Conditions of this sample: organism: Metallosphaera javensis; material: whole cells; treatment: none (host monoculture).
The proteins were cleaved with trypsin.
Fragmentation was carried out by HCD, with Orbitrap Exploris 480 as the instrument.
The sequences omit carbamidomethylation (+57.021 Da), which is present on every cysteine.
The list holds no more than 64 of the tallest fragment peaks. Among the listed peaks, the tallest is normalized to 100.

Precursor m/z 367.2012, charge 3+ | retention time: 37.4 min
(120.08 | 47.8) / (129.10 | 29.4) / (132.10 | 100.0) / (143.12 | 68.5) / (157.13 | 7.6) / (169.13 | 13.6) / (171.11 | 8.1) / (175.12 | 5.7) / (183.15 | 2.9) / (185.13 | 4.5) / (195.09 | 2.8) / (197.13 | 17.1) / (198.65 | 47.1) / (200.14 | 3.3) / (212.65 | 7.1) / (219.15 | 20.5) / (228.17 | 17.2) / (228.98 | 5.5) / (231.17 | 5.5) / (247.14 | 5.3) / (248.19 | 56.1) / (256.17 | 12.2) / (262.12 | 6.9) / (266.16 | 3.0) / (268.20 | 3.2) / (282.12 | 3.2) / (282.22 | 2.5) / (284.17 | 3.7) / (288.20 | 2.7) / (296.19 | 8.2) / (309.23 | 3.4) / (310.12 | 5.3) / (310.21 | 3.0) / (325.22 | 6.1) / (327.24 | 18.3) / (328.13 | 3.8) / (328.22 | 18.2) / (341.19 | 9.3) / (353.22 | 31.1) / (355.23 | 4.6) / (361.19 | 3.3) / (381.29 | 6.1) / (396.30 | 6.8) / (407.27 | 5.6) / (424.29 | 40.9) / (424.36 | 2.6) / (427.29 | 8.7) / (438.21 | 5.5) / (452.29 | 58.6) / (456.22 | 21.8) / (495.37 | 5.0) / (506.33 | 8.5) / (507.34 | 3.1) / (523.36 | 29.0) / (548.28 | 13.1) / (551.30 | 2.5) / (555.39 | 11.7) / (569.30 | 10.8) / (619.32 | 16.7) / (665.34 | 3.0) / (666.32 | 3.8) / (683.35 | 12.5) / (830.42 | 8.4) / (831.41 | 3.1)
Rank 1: GIVFNIN[Deamidated]GHK (almost certain, 99%)
Mods: deamidation on N7 | Molecular formula: C50H78N14O14 | Theoretical neutral mass: 1098.5822 Da | Mass error: -0.4 ppm | Matched intensity: 26% | Residues whose order the peaks leave open: G1-I2, H9-K10
Ions assigned: 120.08 (immonium F), 129.10 (y(1)-H2O+), 143.12 (a(2)+), 171.11 (b(2)+), 266.16 (y(2)-H2O+), 284.17 (y(2)+), 310.12 (int N[Deamidated]GH), 341.19 (y(3)+), 361.19 (int VFN), 438.21 (y(4)-H2O+), 456.22 (y(4)+), 569.30 (y(5)+), 666.32 (y(6)-NH3+), 683.35 (y(6)+), 830.42 (y(7)+)